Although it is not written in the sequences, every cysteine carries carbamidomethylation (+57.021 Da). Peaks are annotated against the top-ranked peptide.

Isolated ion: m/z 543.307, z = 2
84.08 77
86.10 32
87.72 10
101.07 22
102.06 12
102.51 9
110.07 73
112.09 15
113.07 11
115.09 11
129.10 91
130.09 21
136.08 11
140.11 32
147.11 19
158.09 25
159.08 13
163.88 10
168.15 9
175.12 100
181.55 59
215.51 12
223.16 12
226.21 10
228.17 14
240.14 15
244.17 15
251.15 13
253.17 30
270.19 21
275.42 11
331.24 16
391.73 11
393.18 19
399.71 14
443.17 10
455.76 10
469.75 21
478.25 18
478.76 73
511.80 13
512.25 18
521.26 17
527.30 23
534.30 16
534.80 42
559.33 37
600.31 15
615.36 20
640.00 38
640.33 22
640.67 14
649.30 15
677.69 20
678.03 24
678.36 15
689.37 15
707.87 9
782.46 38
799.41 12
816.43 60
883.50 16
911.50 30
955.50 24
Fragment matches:
imm. L/I	86.10
imm. Q	101.07
imm. E	102.06
imm. R-NH3	112.09
y1-NH3	158.09
y1	175.12
b2-NH3	253.17
b2	270.19
b6++	391.73
y6-H2O++	399.71
y7-NH3++	478.25
b4	527.30
p-H2O++	534.30
p-NH3++	534.80
y4	559.33
b6	782.46
y6-NH3	799.41
y6	816.43
a7	883.50
b7	911.50
y7-NH3	955.50
Likeliest peptide: LRQEAK(prop)ER
How sure: 90%
Other candidates: none close
Modifications: propionylation on K6 | Molecular formula: C45H80N16O15 | Theoretical neutral mass: 1084.5989 Da | Explained intensity: 38% | Bond coverage: 4 of 7 | Protein: Eukaryotic translation initiation factor 3 subunit A (EIF3A, Q14152) | Species: Homo sapiens

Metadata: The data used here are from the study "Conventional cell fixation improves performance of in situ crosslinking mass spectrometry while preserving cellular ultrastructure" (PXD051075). Species listed for the study: Escherichia coli and Homo sapiens. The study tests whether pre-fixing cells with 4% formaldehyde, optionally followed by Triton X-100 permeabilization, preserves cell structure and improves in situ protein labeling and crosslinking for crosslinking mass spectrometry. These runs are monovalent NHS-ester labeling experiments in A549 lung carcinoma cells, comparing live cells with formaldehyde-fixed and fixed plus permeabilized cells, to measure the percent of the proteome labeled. Digested with trypsin. How were the spectra acquired? On Orbitrap Eclipse, using HCD.